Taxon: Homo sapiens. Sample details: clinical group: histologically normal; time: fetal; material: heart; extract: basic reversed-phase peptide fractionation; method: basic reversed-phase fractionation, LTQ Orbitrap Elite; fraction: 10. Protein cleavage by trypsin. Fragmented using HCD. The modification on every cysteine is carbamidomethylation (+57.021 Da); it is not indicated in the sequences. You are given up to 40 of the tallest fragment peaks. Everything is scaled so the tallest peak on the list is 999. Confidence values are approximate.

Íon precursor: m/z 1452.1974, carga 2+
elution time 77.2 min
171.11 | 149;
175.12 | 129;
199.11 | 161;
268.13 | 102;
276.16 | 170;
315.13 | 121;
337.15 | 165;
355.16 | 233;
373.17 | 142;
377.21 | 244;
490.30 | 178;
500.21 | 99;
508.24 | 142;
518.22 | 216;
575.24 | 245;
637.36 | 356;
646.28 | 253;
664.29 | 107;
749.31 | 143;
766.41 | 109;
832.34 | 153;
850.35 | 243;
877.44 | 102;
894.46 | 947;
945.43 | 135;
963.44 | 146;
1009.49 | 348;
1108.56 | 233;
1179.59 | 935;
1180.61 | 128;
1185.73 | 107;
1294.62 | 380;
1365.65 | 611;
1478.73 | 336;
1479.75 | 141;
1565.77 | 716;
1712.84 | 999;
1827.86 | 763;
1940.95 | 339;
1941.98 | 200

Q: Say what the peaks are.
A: 171.11 -> a2, 175.12 -> y1, 199.11 -> b2, 268.13 -> b3-18, 276.16 -> y2, 315.13 -> int GAGE, 355.16 -> b4-18, 373.17 -> b4, 377.21 -> y3, 490.30 -> y4, 518.22 -> b5-18, 575.24 -> b6-18, 637.36 -> y5, 646.28 -> b7-18, 664.29 -> b7, 766.41 -> y6, 832.34 -> b9-18, 850.35 -> b9, 877.44 -> y7-17, 894.46 -> y7, 945.43 -> b10-18, 963.44 -> b10, 1009.49 -> y8, 1108.56 -> y9, 1179.59 -> y10, 1294.62 -> y11, 1365.65 -> y12, 1478.73 -> y13, 1565.77 -> y14, 1712.84 -> y15, 1827.86 -> y16, 1940.95 -> y17

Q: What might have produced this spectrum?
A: TPSSYGAGELLDFSLADAVN[Deamidated]QEFLTTR (confidence 99%)

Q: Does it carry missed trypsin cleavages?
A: No site was missed.

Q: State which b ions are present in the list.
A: b2, b4, b7, b9 and b10.

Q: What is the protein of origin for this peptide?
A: Desmin (DES, P17661), residues 79 to 105.